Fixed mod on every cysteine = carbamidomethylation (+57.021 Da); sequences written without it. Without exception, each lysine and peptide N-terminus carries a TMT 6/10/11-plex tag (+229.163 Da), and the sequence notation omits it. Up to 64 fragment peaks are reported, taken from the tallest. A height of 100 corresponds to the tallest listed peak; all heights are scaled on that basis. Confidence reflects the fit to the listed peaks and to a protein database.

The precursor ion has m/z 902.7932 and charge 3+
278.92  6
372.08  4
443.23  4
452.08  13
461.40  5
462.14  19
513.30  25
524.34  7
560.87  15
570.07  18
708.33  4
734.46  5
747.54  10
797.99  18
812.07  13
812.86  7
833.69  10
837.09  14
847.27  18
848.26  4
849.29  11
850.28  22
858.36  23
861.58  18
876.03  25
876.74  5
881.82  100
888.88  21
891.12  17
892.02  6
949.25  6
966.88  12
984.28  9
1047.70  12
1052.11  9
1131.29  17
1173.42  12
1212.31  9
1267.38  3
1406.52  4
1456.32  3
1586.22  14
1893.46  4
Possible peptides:
* AAARPLLT(+79.97)DLYQATM(+15.99)ALGYWR - 80%
* AAARPLLTDLYQAT(+79.97)M(+15.99)ALGYWR - 10%
* AAARPLLTDLY(+79.97)QATM(+15.99)ALGYWR - 5%
Too few site-determining ions to place the modification firmly.
Taxon: Homo sapiens
Assigned peaks (top candidate): y3 +YWR at 524.34, y15^2+ at 949.25, b2 +AA at 372.08, b3 +A at 443.23, b7^2+ at 462.14, b12^2+ at 812.07, b13^2+ +A at 847.27, b19^2+ at 1173.42, b9-H3PO4^2+ at 560.87, b14-H3PO4^2+ at 849.29, b14-H2O^2+ at 888.88, y6-H2O or b11^2+ at 747.54

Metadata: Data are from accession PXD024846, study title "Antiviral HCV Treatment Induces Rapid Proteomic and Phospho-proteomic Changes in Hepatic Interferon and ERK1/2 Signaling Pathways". The sample was prepared from Homo sapiens. The experiment used Orbitrap Fusion as its mass spectrometer. The fragment scans are low resolution (about ±0.5 m/z).